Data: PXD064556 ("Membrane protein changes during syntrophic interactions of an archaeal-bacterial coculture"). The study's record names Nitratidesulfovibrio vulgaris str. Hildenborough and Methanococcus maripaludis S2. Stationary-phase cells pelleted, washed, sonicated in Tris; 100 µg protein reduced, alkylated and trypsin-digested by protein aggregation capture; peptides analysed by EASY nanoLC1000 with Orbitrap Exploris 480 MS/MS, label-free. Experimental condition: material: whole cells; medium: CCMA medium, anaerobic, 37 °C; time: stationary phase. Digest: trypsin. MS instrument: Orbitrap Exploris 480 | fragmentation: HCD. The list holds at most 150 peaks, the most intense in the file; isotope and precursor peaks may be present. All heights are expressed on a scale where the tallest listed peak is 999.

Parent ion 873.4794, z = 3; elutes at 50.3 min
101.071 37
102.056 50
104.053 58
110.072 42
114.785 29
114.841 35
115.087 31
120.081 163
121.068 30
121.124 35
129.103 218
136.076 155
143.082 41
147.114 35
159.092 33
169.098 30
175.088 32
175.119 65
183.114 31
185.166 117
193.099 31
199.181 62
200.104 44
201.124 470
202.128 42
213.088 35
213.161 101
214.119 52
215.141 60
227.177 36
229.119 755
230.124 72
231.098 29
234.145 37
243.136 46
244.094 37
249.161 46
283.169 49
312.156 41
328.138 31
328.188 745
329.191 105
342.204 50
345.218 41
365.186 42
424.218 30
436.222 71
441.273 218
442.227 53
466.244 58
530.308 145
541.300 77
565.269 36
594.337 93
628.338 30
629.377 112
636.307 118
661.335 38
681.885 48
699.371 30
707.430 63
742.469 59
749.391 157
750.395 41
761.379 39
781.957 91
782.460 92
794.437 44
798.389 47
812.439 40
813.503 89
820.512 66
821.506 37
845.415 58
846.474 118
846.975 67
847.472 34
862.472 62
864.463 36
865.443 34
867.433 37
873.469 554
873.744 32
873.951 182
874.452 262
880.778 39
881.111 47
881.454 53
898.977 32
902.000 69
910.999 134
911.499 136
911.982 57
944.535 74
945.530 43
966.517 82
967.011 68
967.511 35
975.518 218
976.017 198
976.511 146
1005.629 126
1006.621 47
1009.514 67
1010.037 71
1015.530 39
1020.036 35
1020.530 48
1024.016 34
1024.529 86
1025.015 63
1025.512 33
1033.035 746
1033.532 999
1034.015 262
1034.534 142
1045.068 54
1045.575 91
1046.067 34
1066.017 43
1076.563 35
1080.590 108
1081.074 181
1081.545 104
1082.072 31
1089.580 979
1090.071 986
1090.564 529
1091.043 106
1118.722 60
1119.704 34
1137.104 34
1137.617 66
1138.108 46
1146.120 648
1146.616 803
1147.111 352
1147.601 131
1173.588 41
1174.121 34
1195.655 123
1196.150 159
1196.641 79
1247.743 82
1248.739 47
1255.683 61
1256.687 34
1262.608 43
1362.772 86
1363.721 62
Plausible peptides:
#1 DLVILDEEESIDELGKLIKQYR: 0.99
Mods: none | Elemental formula: C116H192N28O40 | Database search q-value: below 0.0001 | Protein: CBS domain Related protein (MMP0420, Q6M051) | Species: Methanococcus maripaludis | Stretches of unproven order: D1-L2, S10-I11, G15-K16, Q20-Y21
What each peak is: 175.12 (y1 +R); 466.24 (y3 +QY); 594.34 (y4 +K); 707.43 (y5 +I); 820.51 (y6 +L); 1005.63 (y8 +GK); 1118.72 (y9 +L); 1247.74 (y10 +E); 1362.77 (y11 +D); 681.89 (y11++); 781.96 (y13++ +SI); 846.47 (y14++ +E); 911.00 (y15++ +E); 975.52 (y16++ +E); 1033.04 (y17++ +D); 1089.58 (y18++ +L); 1146.12 (y19++ +I); 1195.66 (y20++ +V); 229.12 (b2 +DL); 328.19 (b3 +V); 441.27 (b4 +I); 902.00 (y15-H2O++); 966.52 (y16-H2O++); 1024.02 (y17-H2O++); 1024.53 (y17-NH3++); 1081.07 (y18-NH3++); 1137.10 (y19-H2O++); 1137.62 (y19-NH3++); 201.12 (a2); 185.17 (int. LV-CO); 199.18 (int. IL-CO); 213.16 (int. LV); 227.18 (int. IL); 342.20 (int. ILD); 101.07 (Imm-Q); 102.06 (Imm-E); 136.08 (Imm-Y); 202.13 (a2 isotope); 230.12 (b2 isotope); 329.19 (b3 isotope); 782.46 (y13++ isotope); 846.98 (y14++ isotope); 847.47 (y14++ 2nd isotope); 911.50 (y15++ isotope); 967.01 (y16-H2O++ isotope); 967.51 (y16-H2O++ 2nd isotope); 976.02 (y16++ isotope); 976.51 (y16++ 2nd isotope); 1033.53 (y17++ isotope); 1146.62 (y19++ isotope); 1147.11 (y19++ 2nd isotope); 1196.15 (y20++ isotope); 1196.64 (y20++ 2nd isotope); 1248.74 (y10 isotope)
Likely co-fragmented peptide: EIAQVGTISANSDSTIGNIIAEAMSK [z=3] - 147.11 (y1); 234.15 (y2); 243.14 (b2); 365.19 (y3); 436.22 (y4); 541.30 (b5); 565.27 (y5); 636.31 (y6); 699.37 (b7); 749.39 (y7); 862.47 (y8)